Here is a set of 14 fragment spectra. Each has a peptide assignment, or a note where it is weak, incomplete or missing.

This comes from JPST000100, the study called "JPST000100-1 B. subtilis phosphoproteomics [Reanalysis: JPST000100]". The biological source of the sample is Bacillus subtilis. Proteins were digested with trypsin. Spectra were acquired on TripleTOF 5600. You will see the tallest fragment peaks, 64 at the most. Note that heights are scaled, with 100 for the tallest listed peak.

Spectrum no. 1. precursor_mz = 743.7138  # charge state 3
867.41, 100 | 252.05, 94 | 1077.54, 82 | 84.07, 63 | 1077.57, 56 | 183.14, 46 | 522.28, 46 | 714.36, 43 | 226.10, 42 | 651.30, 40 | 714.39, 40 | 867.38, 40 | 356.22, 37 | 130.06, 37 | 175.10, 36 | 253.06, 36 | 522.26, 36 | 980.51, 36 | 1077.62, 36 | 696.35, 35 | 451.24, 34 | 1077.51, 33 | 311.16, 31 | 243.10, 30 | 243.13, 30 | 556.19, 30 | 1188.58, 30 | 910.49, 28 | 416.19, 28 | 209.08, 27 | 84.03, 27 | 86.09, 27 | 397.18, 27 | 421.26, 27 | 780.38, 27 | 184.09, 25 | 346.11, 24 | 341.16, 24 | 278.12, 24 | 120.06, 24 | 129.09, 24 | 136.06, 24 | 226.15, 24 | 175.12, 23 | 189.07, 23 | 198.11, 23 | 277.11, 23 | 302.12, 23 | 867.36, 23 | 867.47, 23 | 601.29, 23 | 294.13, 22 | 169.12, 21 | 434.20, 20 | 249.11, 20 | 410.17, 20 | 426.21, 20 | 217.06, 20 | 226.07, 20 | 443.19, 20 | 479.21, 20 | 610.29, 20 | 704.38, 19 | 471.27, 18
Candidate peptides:
1) NKIDWGPVNQPISEEAFER 0.90
Calculated monoisotopic mass: 2228.0862 Da; Matched intensity: 18%; Protein's organism: Bacillus subtilis; Order not fixed by the main ion series: N1-G6, P7-V8, N9-Q10, P11-I12, S13-E14, F17-E18
Peak identities: 175.12 is y(1), 434.20 is y(7)^2+, 451.24 is y(3), 522.28 is y(4), 651.30 is y(5), 696.35 is b(6)-H2O, 714.36 is b(6), 867.38 is y(7), 910.49 is b(8), 1077.51 is y(9), 1188.58 is y(10)-NH3

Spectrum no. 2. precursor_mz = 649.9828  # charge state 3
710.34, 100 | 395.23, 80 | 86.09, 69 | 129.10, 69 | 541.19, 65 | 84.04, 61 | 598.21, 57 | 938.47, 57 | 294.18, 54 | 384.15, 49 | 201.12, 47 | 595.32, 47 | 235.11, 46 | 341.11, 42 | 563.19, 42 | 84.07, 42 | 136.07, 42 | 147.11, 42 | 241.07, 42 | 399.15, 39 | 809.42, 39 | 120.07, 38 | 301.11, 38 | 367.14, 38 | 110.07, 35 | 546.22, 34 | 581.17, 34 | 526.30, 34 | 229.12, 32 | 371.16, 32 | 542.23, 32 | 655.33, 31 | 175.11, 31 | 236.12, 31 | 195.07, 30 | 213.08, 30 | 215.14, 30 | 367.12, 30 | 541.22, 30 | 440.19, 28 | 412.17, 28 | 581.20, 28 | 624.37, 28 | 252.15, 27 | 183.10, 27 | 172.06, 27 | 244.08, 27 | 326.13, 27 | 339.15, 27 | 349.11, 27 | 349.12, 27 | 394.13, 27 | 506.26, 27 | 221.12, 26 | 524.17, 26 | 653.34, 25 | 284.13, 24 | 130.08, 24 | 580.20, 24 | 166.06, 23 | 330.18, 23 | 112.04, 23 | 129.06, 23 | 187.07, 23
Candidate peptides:
1) [Gln->pyro-Glu]-QEGNEGVLTVEVDAETFK 0.90
Calculated monoisotopic mass: 1946.9109 Da; Matched intensity: 22%; Protein's organism: Bacillus subtilis; Order not fixed by the main ion series: Q1-E5, V7-V12, A14-E15, F17-K18
Peak identities: 294.18 is y(2), 301.11 is int EGN, 394.13 is b(4)-H2O, 395.23 is y(3), 506.26 is y(4)-H2O, 541.19 is b(5), 580.20 is b(6)-H2O, 595.32 is y(5), 598.21 is b(6), 710.34 is y(6)

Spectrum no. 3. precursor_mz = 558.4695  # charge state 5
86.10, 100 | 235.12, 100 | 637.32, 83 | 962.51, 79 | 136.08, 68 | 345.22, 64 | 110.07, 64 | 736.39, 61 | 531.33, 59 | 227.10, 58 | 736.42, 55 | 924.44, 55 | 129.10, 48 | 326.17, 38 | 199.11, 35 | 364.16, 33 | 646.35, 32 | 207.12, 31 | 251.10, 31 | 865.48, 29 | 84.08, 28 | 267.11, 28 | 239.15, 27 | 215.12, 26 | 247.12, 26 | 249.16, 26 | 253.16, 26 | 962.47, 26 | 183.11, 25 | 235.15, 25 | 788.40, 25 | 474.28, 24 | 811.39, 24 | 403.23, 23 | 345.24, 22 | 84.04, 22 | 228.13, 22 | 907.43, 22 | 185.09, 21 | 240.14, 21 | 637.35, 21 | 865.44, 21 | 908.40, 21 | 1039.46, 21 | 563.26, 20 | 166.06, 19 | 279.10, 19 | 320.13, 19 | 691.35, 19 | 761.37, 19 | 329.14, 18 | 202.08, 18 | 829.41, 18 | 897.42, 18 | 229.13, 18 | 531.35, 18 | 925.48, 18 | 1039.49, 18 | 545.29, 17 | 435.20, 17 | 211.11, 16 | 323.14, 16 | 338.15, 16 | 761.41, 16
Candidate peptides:
1) LNVY[Phospho]RGSEHPHEAQKPEVYELRG 0.60
2) LNVYRGS[Phospho]EHPHEAQKPEVYELRG 0.25
Protein's organism: Bacillus subtilis
Peak identities for the leading candidate: 84.04 is imm(E-H2O), 86.10 is imm(L/I), 110.07 is imm(H), 136.08 is imm(Y), 211.11 is b(2)-NH3, 228.13 is b(2), 326.17 is int PEV, 329.14 is int EAQ, 345.22 is y(3), 637.32 is y(5), 691.35 is int PHEAQK, 736.39 is y(6), 865.44 is y(7)

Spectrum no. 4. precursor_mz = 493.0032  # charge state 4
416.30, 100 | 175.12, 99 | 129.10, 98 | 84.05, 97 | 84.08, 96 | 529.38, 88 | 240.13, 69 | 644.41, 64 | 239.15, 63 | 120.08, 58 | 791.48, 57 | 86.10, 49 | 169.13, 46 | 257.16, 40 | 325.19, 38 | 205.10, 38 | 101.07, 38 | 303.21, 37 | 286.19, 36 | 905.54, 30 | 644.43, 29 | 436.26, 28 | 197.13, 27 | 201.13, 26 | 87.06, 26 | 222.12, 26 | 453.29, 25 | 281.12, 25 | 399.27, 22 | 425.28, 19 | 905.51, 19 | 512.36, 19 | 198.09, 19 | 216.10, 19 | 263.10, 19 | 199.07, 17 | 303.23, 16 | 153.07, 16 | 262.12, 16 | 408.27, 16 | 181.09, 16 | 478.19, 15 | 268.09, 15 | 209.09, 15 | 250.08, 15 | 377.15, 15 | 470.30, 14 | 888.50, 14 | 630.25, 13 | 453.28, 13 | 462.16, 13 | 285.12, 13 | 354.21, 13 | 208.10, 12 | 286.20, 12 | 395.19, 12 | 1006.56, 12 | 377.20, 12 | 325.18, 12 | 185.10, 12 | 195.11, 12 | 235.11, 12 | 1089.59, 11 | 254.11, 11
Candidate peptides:
1) KQPVQS[Phospho]NTTNFDILKR 0.60
2) KQPVQSNT[Phospho]TNFDILKR 0.40
Protein's organism: Bacillus subtilis
Peak identities for the leading candidate: 84.05 is imm(Q-NH3), 84.08 is imm(K-NH3), 86.10 is imm(L/I), 101.07 is imm(Q), 120.08 is b(2)-H2O^2+, 169.13 is int PV-CO, 175.12 is y(1), 197.13 is int PV, 216.10 is int NT, 239.15 is b(2)-H2O, 240.13 is b(2)-NH3, 257.16 is b(2), 262.12 is int NF, 263.10 is int FD, 286.19 is y(2)-NH3, 303.21 is y(2), 354.21 is b(3), 377.15 is int NFD, 399.27 is y(3)-NH3, 416.30 is y(3), 425.28 is a(4), 436.26 is b(4)-NH3, 453.28 is b(4), 478.19 is int TNFD, 512.36 is y(4)-NH3, 529.38 is y(4), 644.41 is y(5), 791.48 is y(6), 888.50 is y(7)-NH3, 905.51 is y(7), 1006.56 is y(8), 1089.59 is y(9)-H2O

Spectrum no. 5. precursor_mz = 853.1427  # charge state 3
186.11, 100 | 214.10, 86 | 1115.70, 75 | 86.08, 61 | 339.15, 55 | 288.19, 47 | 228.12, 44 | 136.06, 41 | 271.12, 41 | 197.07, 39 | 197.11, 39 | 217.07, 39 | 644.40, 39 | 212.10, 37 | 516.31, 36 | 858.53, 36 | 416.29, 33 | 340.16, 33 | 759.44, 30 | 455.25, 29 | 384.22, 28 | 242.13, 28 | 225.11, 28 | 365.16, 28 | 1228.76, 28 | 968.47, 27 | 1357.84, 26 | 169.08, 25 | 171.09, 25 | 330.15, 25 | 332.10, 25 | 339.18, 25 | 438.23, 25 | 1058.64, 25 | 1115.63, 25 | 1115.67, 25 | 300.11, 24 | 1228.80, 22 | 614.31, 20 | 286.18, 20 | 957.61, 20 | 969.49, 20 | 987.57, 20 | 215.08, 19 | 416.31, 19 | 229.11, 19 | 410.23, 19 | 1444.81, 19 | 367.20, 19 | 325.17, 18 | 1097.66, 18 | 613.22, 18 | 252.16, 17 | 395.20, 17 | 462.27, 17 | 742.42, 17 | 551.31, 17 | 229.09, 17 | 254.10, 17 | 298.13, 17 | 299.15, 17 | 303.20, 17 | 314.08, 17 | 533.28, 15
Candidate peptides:
1) NVGLALIDSETSEIGTVVDVEIRK 0.90
Calculated monoisotopic mass: 2556.3647 Da; Matched intensity: 16%; Protein's organism: Bacillus subtilis; Order not fixed by the main ion series: N1-L4, L6-T11, S12-I14, T16-V18, V20-E21, I22-K24
Peak identities: 367.20 is b(4)-NH3, 384.22 is b(4), 416.29 is y(3), 438.23 is b(5)-NH3, 455.25 is b(5), 551.31 is b(6)-NH3, 644.40 is y(5), 742.42 is y(6)-NH3, 759.44 is y(6), 1058.64 is y(9), 1115.63 is y(10), 1444.81 is y(13)

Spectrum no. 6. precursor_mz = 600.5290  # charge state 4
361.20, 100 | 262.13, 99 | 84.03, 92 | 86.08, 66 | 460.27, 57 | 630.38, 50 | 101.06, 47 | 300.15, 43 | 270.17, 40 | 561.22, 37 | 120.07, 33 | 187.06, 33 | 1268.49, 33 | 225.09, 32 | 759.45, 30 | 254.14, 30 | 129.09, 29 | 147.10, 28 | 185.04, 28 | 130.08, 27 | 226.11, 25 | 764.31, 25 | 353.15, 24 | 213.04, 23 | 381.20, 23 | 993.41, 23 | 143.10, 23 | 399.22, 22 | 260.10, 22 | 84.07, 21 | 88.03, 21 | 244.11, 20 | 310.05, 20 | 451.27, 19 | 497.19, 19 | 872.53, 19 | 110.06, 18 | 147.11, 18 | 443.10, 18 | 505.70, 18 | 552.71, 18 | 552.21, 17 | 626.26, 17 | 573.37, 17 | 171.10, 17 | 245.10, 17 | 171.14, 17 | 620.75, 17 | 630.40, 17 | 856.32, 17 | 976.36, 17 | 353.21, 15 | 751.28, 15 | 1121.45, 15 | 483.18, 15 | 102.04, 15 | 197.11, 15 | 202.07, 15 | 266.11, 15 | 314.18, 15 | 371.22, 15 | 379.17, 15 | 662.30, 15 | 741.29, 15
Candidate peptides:
1) DNDDATHSHQFMQIEGLVVDK 0.90
Calculated monoisotopic mass: 2398.0859 Da; Matched intensity: 21%; Protein's organism: Bacillus subtilis; Order not fixed by the main ion series: D1-S8, M12-Q13, I14-E15, V18-K21
Peak identities: 371.22 is y(7)-H2O^2+, 443.10 is b(4)-NH3, 460.27 is y(4), 497.19 is b(9)^2+, 552.21 is b(10)-H2O^2+, 552.71 is b(10)-NH3^2+, 561.22 is b(10)^2+, 573.37 is y(5), 630.38 is y(6), 751.28 is b(7)-H2O, 764.31 is b(13)^2+, 856.32 is b(8), 976.36 is b(9)-NH3, 1121.45 is b(10), 1268.49 is b(11)

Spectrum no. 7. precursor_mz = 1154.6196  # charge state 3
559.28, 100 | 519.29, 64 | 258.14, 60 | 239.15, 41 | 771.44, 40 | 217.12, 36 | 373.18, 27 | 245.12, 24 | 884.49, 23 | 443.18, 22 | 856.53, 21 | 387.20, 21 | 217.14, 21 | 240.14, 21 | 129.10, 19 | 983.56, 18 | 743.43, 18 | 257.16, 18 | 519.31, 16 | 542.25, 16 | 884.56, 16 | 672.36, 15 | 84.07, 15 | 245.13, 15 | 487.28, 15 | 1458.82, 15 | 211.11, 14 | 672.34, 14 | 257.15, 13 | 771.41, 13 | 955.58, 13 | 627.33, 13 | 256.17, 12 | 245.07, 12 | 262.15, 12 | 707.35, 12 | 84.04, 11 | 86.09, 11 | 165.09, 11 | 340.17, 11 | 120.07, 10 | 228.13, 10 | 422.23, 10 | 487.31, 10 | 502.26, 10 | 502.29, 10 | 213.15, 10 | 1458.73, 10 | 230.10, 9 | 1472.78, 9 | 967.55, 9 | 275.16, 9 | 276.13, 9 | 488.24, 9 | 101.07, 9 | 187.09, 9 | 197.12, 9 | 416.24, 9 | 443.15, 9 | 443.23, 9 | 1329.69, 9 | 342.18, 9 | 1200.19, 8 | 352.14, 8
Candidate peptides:
1) VRGMDIVIVTTANTDEEARELLTQVGMPFQK 0.60
Peak identities: 129.10 is y(1)-H2O, 239.15 is b(2)-NH3, 257.16 is y(2)-H2O, 258.14 is y(2)-NH3, 502.26 is y(4)-NH3, 519.29 is y(4), 672.34 is b(6), 707.35 is y(6), 771.41 is b(7), 884.49 is b(8), 983.56 is b(9)

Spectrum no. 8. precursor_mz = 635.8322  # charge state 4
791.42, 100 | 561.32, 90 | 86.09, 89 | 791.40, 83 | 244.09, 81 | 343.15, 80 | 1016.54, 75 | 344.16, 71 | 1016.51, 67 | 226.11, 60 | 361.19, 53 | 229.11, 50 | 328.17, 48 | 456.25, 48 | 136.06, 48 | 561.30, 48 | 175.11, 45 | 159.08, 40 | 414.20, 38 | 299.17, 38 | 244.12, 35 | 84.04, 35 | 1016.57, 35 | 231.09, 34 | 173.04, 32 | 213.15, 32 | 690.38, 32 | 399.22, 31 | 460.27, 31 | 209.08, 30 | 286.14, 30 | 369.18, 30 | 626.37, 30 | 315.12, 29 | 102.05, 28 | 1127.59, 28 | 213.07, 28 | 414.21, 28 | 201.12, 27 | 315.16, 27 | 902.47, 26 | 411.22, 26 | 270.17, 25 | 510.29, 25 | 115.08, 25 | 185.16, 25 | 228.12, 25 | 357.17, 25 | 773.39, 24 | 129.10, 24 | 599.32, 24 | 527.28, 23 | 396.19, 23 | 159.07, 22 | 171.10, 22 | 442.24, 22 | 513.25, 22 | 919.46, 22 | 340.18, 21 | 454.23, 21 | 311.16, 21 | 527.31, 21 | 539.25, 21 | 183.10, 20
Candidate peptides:
1) VLDGAVAVLDAQSGVEPQTETVWR 0.90
Calculated monoisotopic mass: 2539.2918 Da; Matched intensity: 17%; Protein's organism: Bacillus subtilis; Order not fixed by the main ion series: V1-A5, V6-E16, T19-E20, W23-R24
Peak identities: 361.19 is y(2), 456.25 is b(5), 460.27 is y(3), 561.32 is y(4), 773.39 is y(6)-H2O, 791.40 is y(6), 919.46 is y(7), 1016.51 is y(8)

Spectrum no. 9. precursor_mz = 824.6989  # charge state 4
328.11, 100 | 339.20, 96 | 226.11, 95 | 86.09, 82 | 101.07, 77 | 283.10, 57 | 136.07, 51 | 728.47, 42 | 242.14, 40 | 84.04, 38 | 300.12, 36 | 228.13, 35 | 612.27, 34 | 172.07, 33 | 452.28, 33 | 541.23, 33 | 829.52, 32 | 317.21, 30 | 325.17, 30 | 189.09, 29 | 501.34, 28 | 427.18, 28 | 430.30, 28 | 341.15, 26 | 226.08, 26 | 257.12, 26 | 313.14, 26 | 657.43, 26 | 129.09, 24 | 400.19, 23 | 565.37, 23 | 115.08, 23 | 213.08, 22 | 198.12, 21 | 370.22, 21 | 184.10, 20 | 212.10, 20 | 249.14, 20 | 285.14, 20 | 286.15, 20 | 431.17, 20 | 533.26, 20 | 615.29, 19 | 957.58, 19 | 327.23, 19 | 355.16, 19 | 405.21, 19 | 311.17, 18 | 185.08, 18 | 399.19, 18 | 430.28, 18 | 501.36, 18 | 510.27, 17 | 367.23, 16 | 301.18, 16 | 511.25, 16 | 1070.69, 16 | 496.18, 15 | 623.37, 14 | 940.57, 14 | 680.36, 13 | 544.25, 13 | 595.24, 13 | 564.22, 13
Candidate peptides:
1) GNQMPDDVNALSPQIIIGAQYIQTAGVALGLK 0.30
2) GNQMPDDVNALSPQIIIGAQYIQTAGVALGIK 0.30
Peak identities for the leading candidate: 283.10 is b(3)-NH3, 430.30 is y(4), 431.17 is b(4), 501.34 is y(5), 657.43 is y(7), 728.47 is y(8), 829.52 is y(9), 957.58 is y(10)

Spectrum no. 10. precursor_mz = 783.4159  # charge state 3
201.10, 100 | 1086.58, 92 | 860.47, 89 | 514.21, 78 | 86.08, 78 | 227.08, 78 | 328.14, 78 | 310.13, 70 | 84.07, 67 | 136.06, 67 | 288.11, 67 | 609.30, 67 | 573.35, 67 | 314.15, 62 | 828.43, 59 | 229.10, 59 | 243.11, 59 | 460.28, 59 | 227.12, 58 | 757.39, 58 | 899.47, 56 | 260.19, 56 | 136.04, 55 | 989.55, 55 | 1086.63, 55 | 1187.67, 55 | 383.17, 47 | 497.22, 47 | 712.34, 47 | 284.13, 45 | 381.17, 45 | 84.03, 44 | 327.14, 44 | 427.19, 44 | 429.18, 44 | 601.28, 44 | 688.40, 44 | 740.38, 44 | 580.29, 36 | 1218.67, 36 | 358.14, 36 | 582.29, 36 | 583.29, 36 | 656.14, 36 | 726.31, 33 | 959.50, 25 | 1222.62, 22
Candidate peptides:
1) DKGGNTAIAAYVTPETADIEALK 0.90
Calculated monoisotopic mass: 2347.1907 Da; Matched intensity: 19%; Protein's organism: Bacillus subtilis; Order not fixed by the main ion series: D1-I8, Y11-T13, P14-E15, T16-A17, D18-I19, E20-K23
Peak identities: 284.13 is b(3)-NH3, 460.28 is y(4), 688.40 is y(6), 757.39 is b(8), 828.43 is b(9), 860.47 is y(8), 899.47 is b(10), 1086.58 is y(10)

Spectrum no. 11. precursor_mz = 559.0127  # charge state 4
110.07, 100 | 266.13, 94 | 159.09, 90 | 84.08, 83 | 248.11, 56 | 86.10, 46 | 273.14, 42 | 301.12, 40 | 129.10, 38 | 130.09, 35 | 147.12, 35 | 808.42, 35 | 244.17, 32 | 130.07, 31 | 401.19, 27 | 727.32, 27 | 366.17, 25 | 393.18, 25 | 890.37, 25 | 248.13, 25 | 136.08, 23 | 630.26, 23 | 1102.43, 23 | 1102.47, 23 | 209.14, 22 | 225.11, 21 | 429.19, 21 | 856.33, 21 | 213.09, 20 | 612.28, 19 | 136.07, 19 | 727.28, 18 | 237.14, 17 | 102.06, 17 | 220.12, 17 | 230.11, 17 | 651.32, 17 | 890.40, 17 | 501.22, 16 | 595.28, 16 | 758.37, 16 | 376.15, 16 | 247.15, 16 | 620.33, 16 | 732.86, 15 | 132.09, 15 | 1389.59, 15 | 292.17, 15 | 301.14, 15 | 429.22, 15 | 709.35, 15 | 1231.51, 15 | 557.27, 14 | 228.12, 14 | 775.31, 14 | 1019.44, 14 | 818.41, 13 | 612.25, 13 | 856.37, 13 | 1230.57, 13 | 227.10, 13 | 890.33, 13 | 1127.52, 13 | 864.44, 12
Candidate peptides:
1) GAHYKPDYPERNDDEWLK 0.60
Peak identities: 86.10 is imm(L/I), 102.06 is imm(E), 110.07 is imm(H), 129.10 is y(1)-H2O, 130.09 is y(1)-NH3, 147.12 is y(1), 159.09 is imm(W), 248.11 is b(3)-H2O, 266.13 is b(3), 401.19 is a(4), 429.19 is b(4), 429.22 is int HYK, 612.28 is int PERND, 651.32 is y(10)^2+

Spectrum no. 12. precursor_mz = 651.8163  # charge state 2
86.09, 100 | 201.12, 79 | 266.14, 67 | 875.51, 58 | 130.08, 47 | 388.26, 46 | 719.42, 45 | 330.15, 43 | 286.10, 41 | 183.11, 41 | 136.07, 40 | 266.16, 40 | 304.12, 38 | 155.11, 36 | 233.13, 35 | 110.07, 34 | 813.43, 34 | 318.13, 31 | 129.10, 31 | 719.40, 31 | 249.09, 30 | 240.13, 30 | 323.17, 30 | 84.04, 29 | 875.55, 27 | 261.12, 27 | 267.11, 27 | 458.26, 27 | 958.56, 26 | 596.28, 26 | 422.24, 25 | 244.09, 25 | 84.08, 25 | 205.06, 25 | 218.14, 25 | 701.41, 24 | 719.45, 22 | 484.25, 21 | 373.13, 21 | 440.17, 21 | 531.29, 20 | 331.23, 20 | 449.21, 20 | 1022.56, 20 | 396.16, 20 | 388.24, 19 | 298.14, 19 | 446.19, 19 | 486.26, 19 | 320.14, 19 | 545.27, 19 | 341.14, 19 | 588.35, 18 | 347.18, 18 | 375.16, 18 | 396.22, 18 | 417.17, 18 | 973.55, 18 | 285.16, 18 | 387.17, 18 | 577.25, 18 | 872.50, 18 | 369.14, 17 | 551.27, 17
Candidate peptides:
1) S[Phospho]IM[Oxidation]GVMSLGIAK 0.90
Calculated monoisotopic mass: 1301.6124 Da; Matched intensity: 15%; Protein's organism: Bacillus subtilis; Order not fixed by the main ion series: S1-M3, G4-V5, M6-L8, I10-K12
Peak identities: 84.08 is imm(K-NH3), 330.15 is b(3)-H3PO4, 331.23 is y(3), 387.17 is b(4)-H3PO4, 388.26 is y(4), 701.41 is y(7)-H2O, 719.42 is y(7), 875.51 is y(9)

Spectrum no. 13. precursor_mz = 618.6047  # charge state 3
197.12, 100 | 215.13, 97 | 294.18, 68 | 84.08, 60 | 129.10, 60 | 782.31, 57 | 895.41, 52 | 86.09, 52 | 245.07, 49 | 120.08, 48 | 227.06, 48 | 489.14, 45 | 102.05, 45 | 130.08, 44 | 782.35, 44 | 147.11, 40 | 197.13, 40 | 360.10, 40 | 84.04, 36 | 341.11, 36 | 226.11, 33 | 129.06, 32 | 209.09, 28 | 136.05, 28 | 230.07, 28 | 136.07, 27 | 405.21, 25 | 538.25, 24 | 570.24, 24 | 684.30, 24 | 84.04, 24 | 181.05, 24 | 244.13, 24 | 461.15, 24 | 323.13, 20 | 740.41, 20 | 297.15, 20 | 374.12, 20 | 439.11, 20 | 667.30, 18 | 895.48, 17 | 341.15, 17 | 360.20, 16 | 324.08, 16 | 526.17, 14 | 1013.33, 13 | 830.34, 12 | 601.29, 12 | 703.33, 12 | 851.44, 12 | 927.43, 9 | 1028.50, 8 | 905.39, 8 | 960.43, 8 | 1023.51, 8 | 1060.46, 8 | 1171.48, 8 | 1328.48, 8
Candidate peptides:
1) EIEDNDDKIDEDEFK 0.99
Calculated monoisotopic mass: 1852.7850 Da; Matched intensity: 18%; Protein's organism: Bacillus subtilis; Order not fixed by the main ion series: E1-D4, N5-D7, D12-E13, F14-K15
Peak identities: 84.04 is imm(E-H2O), 294.18 is y(2), 405.21 is y(3)-H2O, 538.25 is y(4), 667.30 is y(5), 684.30 is y(11)^2+, 782.31 is y(6), 895.41 is y(7), 1023.51 is y(8)

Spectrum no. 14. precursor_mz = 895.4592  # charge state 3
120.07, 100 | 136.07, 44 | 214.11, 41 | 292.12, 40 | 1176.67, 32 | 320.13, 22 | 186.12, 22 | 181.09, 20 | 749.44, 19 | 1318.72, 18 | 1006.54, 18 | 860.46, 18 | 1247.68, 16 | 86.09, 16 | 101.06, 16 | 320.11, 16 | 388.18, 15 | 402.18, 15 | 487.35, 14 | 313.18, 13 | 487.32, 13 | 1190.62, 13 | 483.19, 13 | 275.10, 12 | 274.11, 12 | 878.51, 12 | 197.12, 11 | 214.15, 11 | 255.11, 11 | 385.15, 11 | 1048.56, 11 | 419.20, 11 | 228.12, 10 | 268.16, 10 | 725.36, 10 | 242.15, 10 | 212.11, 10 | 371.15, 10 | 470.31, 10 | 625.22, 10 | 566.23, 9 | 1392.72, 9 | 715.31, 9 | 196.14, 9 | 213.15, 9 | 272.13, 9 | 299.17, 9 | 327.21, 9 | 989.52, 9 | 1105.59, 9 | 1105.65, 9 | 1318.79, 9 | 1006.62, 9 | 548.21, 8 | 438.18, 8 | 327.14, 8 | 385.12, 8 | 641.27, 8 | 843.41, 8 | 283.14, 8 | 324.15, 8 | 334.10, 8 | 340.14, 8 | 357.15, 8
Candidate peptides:
1) DGFYQIVNVQSDAAAVQEFDRLAK 0.90
Calculated monoisotopic mass: 2683.3242 Da; Matched intensity: 15%; Protein's organism: Bacillus subtilis; Order not fixed by the main ion series: D1-F3, Q5-D12, A14-V16, Q17-E18, F19-K24
Peak identities: 320.13 is b(3), 470.31 is y(4)-NH3, 483.19 is b(4), 749.44 is y(6), 860.46 is y(7)-H2O, 989.52 is y(8)-NH3, 1006.54 is y(8), 1247.68 is y(11), 1318.72 is y(12)